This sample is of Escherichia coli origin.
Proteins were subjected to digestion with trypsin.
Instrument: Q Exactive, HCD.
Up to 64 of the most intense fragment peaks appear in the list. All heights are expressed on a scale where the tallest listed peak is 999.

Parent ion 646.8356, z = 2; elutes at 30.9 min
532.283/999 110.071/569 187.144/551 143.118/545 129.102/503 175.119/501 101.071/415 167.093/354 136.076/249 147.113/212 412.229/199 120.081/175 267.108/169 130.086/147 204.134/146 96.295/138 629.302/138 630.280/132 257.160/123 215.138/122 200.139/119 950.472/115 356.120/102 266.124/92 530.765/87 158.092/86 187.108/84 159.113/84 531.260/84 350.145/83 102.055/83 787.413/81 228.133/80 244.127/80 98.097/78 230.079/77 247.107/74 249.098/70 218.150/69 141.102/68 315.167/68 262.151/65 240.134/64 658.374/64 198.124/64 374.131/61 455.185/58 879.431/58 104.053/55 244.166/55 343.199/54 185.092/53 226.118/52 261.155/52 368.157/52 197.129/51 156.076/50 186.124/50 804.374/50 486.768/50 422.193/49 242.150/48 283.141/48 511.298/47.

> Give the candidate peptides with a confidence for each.
1) TLQYEFVH(cam)AK (probable, 90%)

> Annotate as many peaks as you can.
imm. Q: 101.07
imm. E: 102.06
imm. H: 110.07
imm. F: 120.08
y1-H2O: 129.10
y1-NH3: 130.09
imm. Y: 136.08
y1: 147.11
a2: 187.14
b2-H2O: 197.13
y2-H2O: 200.14
b2: 215.14
y2: 218.15
b3: 343.20
y3: 412.23
y4: 511.30
y8-H2O++: 530.77
y8-NH3++: 531.26
y5: 658.37
y6: 787.41
y7: 950.47